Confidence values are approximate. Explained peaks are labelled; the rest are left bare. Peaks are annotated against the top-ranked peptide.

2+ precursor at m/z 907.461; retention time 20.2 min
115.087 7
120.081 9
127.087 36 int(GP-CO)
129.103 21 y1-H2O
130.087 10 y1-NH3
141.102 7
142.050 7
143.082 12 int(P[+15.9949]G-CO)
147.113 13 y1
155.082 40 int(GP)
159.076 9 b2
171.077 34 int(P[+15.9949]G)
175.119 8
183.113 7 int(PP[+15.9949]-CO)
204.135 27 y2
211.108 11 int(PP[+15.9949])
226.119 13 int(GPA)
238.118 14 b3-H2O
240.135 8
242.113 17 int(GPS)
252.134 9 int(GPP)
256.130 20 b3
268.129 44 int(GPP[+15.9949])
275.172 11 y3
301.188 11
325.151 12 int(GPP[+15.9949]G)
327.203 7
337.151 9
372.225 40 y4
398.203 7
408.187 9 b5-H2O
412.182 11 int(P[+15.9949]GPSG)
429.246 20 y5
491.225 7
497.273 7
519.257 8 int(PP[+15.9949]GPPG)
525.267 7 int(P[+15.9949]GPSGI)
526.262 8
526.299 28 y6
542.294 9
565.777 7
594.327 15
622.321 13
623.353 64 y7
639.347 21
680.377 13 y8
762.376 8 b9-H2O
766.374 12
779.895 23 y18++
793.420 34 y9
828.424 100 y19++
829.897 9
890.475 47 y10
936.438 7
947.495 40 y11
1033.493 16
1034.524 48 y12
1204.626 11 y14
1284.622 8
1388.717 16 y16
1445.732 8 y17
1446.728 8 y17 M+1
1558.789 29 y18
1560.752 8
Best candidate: TGPP[+15.9949]GPSGISGPP[+15.9949]GPPGPAGK
Confidence in the match: 75%
Next best: TGPP[+15.9949]GPSGISGPPGPP[+15.9949]GPAGK 10%
Localization is not certain.
Source protein: Collagen alpha-2(I) chain (COL1A2, P08123) | Protein's organism: Homo sapiens

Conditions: Source species: Homo sapiens. Experimental condition: material: anterior tibialis tendon; extract: fascicle (laser capture). Proteins were proteolysed with trypsin. Tandem mass spectra were obtained on Q Exactive.